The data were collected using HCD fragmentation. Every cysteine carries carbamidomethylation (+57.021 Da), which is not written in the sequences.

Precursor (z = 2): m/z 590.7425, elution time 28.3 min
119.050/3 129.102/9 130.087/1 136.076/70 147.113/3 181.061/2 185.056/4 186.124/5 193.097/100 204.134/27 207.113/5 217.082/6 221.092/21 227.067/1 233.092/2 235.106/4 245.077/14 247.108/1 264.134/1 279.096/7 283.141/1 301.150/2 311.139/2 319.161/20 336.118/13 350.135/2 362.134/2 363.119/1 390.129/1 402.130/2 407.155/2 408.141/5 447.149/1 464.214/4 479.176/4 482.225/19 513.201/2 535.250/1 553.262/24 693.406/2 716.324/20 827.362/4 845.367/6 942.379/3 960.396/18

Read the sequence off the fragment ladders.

The uncharged mass of the precursor at m/z 590.7425 (2+) is 1179.470 Da.

y ladder, read from the C-terminal end, beginning with water plus a proton (19.018):
y1 147.113: +128.095 = K
y2 204.134: +57.021 = G
y3 319.161: +115.027 = D
y4 482.225: +163.064 = Y
y5 553.262: +71.037 = A
y6 716.324: +163.062 = Y
y7 845.367: +129.043 = perhaps E
y8 960.396: +115.029 = D
Subtracting the last y ion from MH+: 220.08 = perhaps G + Y (order unknown)

b series | from N-terminus | start H+ (1.007):
b2 221.092: +220.085 = perhaps G + Y (order unknown)
b3 336.118: +115.026 = D

What the steps support is [220.085]D[129.043]YAYDGK; they leave the rest open.

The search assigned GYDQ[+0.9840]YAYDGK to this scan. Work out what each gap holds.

220.085 = GY (calculated 220.085)
129.043 = Q[+0.9840] (calculated 129.043)
Whole peptide: calculated 1179.472 Da, measured 1179.470.

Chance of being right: 0.99
Fragment ions: 129.102 (y1-18); 130.087 (y1-17); 136.076 (imm(Y)); 147.113 (y1); 186.124 (y2-18); 193.097 (a2); 204.134 (y2); 207.113 (int YA-28); 217.082 (int DQ[+0.9840]-28); 221.092 (b2); 235.106 (int YA); 245.077 (int DQ[+0.9840]); 279.096 (int YD); 301.150 (y3-18); 319.161 (y3); 336.118 (b3); 350.135 (int AYD); 407.155 (int AYDG); 408.141 (int YDQ[+0.9840]); 447.149 (b4-18); 464.214 (y4-18); 479.176 (int DQ[+0.9840]YA); 482.225 (y4); 513.201 (int YAYD); 535.250 (y5-18); 553.262 (y5); 716.324 (y6); 827.362 (y7-18); 845.367 (y7); 942.379 (y8-18); 960.396 (y8)